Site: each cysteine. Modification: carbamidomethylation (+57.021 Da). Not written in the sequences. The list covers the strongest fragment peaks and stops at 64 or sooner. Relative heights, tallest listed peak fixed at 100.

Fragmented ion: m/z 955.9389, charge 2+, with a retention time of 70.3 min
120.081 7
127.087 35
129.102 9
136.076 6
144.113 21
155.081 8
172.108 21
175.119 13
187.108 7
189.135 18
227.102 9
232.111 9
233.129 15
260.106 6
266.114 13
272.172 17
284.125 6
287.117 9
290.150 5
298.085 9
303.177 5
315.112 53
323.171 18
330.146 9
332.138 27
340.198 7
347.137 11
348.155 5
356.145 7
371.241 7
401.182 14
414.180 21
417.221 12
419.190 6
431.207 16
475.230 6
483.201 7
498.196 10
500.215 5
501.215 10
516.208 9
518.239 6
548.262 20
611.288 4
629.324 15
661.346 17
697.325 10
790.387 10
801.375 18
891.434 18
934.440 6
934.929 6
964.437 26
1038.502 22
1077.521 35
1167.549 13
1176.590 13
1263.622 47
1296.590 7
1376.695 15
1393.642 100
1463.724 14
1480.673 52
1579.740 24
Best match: (carb)-KCVSPEEFTEIMNQR [high, 99%]
Modified residues: carbamylation on the N-terminus; Monoisotopic mass: 1909.8662 Da; Precursor error: -1.6 ppm; Intensity explained: 55%; Source protein: Hydroxymethylglutaryl-CoA synthase, mitochondrial (HMGCS2, P54868); Location: 453-467; Stretches of unproven order: none
Explained peaks: 175.119 (y1) | 303.177 (y2) | 417.221 (y3) | 548.262 (y4) | 661.346 (y5) | 790.387 (y6) | 891.434 (y7) | 1038.502 (y8) | 1167.549 (y9) | 1296.590 (y10) | 1393.642 (y11) | 697.325 (y11^2) | 1480.673 (y12) | 1579.740 (y13) | 172.108 (b1) | 332.138 (b2) | 431.207 (b3) | 518.239 (b4) | 315.112 (b2-NH3) | 414.180 (b3-NH3) | 501.215 (b4-NH3) | 144.113 (a1) | 187.108 (int(VS)) | 227.102 (int(PE)) | 232.111 (int(CV-CO)) | 260.106 (int(CV)) | 347.137 (int(CVS)) | 356.145 (int(PEE)) | 120.081 (imm(F))

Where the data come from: The sample was sourced from Homo sapiens. Conditions of this sample: material: liver tissue; method: LC-MS/MS, Q Exactive HF. Peptides were generated by digestion with trypsin. Fragmentation technique: HCD.